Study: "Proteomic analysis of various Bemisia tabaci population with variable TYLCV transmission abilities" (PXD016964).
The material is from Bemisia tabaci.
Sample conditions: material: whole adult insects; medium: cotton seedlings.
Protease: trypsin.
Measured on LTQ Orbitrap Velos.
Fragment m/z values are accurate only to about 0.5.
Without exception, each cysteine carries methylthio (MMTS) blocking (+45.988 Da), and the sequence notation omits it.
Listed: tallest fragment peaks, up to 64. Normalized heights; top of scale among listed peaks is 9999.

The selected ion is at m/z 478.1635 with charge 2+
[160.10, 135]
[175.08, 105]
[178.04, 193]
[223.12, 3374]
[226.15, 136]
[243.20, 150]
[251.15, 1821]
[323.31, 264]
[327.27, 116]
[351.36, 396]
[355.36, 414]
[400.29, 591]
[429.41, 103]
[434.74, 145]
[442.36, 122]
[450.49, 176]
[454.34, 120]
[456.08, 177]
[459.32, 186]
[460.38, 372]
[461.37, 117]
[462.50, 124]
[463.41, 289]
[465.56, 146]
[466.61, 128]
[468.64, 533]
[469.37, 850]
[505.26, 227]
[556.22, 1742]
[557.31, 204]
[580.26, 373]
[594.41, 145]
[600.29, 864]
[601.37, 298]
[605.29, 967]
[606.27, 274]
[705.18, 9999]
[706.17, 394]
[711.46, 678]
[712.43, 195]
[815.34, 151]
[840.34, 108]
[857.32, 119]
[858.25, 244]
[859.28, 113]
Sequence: SYCPYCK
Probability correct: 99%
Formula: C40H58N8O11S4
Monoisotopic mass: 954.3108 Da
Error: +1.7 ppm
Explained intensity: 67%
Bonds covered: 2 of 6
Species: Bemisia tabaci
Measured neutral mass: 954.312 Da
Interpreted peaks: 705.18: y5, 223.12: a2, 251.15: b2, 556.22: y4, 469.37: parent-H2O²⁺, 400.29: b3, 706.17: y5 13C, 557.31: y4 13C